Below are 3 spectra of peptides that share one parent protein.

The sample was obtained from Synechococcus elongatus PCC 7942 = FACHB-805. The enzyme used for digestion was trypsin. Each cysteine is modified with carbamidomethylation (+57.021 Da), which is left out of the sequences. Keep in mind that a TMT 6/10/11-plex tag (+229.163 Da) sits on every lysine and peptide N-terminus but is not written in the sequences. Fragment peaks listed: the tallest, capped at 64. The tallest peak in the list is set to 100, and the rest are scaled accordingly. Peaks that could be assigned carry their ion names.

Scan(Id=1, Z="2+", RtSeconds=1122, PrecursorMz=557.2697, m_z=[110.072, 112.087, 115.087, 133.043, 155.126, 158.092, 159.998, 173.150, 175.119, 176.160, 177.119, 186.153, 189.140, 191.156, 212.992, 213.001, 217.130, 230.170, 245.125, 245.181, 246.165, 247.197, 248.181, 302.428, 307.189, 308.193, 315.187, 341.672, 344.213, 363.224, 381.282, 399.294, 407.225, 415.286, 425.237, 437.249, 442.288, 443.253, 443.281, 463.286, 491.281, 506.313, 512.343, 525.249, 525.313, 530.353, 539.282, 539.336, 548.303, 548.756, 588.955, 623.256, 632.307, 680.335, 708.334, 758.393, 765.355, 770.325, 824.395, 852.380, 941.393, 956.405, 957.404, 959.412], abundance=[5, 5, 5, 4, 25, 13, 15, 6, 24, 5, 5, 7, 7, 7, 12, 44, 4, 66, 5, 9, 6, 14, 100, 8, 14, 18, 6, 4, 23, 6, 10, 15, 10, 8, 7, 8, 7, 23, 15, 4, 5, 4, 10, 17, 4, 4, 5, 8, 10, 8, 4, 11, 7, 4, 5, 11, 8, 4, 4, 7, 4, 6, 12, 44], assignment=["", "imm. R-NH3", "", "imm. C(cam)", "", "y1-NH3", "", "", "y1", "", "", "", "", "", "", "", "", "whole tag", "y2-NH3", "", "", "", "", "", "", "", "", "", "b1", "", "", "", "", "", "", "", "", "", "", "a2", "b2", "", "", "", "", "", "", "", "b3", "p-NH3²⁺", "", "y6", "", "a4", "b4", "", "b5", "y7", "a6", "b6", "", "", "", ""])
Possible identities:
1) NFGCGSSR: 99%

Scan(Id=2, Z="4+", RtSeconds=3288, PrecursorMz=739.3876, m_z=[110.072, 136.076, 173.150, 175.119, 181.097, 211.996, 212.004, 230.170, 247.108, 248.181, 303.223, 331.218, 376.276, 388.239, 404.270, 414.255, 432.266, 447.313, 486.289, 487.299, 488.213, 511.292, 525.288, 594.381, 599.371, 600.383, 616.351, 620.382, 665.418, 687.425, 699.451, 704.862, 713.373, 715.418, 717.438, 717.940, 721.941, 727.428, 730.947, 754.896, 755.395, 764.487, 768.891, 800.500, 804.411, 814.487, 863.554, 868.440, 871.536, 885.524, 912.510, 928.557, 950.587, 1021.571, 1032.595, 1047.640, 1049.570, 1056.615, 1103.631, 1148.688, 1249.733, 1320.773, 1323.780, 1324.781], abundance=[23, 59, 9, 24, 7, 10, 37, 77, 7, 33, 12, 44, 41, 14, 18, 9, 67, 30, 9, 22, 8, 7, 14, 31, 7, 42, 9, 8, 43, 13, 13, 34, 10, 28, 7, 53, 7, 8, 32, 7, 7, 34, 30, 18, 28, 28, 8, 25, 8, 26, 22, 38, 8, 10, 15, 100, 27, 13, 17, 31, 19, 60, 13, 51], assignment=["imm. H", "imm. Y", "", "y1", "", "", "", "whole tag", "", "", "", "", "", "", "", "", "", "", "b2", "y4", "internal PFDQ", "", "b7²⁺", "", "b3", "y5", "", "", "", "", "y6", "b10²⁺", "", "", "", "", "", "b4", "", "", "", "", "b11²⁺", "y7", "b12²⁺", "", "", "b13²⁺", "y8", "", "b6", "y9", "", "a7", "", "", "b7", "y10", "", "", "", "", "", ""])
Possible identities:
1) QQLQGQHPFDQAQYQGATVLVVNR: 99%
Probable second peptide in the scan: TTPSVVAFAK (2+, m/z 739.95): y1 376.276, b2 432.266, y2 447.313, y3 594.381, b4 616.351, y4 665.418, b5 715.418, y5 764.487, b6 814.487, y6 863.554, b7 885.524, y7 950.587, b8 1032.595, y8 1047.640, b9 1103.631, y9 1148.688

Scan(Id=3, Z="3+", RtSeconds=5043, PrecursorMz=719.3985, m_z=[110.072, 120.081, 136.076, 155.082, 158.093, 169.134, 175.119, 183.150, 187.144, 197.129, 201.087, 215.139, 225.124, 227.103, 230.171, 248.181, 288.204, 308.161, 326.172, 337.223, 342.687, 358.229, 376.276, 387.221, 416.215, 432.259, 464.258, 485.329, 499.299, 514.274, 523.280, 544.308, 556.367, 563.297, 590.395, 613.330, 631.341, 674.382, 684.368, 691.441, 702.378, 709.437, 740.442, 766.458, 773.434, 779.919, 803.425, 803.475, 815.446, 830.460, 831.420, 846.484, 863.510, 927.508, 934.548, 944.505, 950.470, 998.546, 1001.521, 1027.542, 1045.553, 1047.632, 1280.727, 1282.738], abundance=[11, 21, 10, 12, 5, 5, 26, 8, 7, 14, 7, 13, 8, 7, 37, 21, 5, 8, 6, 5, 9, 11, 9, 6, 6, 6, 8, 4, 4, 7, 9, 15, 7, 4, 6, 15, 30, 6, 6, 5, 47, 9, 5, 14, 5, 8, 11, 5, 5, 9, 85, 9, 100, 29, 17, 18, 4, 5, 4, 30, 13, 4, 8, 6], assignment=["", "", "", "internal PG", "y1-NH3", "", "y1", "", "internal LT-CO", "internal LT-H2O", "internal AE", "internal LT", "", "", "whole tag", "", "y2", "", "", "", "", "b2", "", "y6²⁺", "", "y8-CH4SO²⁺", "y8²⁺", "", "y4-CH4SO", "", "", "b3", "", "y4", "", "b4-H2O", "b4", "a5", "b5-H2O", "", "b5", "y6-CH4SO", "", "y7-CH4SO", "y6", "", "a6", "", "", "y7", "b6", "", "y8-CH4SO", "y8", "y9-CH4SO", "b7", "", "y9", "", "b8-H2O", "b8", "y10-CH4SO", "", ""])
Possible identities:
1) GAWSAELTLAPGPLQM(ox)LR: 99%

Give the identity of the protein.
3-isopropylmalate dehydratase small subunit (Synpcc7942_2548, Q31K41).

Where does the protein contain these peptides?
QQLQGQHPFDQAQYQGATVLVVNR (49-72), NFGCGSSR (73-80), GAWSAELTLAPGPLQMLR (150-167).

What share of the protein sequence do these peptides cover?
Coverage by residue: 50 of 202 (25%).